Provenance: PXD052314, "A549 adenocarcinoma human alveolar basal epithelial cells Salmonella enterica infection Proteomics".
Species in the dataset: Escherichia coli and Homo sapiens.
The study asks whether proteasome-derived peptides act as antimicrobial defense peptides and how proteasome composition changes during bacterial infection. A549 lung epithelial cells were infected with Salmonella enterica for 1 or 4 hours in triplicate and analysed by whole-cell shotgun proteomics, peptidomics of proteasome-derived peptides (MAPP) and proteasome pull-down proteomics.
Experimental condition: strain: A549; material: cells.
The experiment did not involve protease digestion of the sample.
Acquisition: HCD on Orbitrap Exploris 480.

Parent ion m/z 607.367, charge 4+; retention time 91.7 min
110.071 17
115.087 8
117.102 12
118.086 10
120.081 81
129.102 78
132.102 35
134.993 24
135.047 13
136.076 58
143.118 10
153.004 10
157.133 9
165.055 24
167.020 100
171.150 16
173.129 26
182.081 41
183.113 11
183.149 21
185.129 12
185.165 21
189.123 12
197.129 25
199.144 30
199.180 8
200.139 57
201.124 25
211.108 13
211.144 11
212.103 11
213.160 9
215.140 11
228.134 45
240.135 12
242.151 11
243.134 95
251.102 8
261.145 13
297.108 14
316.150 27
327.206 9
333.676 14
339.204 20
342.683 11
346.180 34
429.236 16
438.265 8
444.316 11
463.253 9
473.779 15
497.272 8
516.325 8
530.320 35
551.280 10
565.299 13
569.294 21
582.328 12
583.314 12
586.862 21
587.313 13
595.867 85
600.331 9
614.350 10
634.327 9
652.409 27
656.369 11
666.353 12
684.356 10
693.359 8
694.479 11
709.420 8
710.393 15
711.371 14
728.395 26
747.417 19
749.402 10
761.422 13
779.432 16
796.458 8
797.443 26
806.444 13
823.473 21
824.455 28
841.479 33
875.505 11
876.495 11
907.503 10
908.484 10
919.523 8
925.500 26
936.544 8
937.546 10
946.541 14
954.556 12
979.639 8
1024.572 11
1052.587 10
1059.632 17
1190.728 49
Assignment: EKDITPLQVVLPNTALHLKALL
Estimated confidence: fairly high
Calculated mass: 2425.4308 Da | Backbone bonds with an ion: 9 of 21 | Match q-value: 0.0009 | Taxon: Homo sapiens | Order not fixed by the main ion series: E1-P6, P12-N13, T14-L18, K19-L21
Peaks accounted for: 132.102 y1; 444.316 y4; 979.639 y9; 1190.728 y11; 595.867 y11(2+); 652.409 y12(2+); 684.356 b6; 342.683 b6(2+); 797.443 b7; 925.500 b8; 463.253 b8(2+); 1024.572 b9; 586.862 y11-18(2+); 240.135 b2-18; 569.294 b5-18; 666.353 b6-18; 333.676 b6-18(2+); 779.432 b7-18; 339.204 internal PLQ; 497.272 internal PNTAL; 110.071 immonium H